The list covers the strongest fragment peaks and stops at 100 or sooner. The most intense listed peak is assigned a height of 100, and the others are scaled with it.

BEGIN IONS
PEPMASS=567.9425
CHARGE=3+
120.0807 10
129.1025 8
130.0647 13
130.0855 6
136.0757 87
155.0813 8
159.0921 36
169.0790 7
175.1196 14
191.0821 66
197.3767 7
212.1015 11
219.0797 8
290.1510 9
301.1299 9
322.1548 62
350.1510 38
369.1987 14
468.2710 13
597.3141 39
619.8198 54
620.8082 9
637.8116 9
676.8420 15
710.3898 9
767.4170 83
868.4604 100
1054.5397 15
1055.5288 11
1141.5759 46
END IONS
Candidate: YWNPSWTGLEVGHR
Conf.: 0.99
Mods: none
Calculated mass: 1700.8059 Da
Precursor mass error: -0.2 ppm
Bond coverage: 11 of 13
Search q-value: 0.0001
Precursor neutral mass: 1700.806 Da
Order not shown by the fragments: Y1-W2, G12-H13
Peaks accounted for:
868.4604  y8
136.0757  imm Y
767.4170  y7
322.1548  a2
619.8198  y11^2+
1141.5759  y10
597.3141  y5
350.1510  b2
159.0921  imm W
676.8420  y12^2+
1054.5397  y9
175.1196  y1
369.1987  y3
468.2710  y4
212.1015  internal NP
301.1299  internal WN
710.3898  y6
290.1510  y5-18^2+

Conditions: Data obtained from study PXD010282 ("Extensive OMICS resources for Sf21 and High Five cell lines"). Species in the dataset: Spodoptera frugiperda and Trichoplusia ni. Experimental condition: strain: High Five; material: cells; extract: tryptic peptides, high pH reversed-phase prefractionated; method: MaxQuant Andromeda peak list, HCD FTMS. Protease used: trypsin. The software merged each recognised isotope cluster into one peak at charge 1.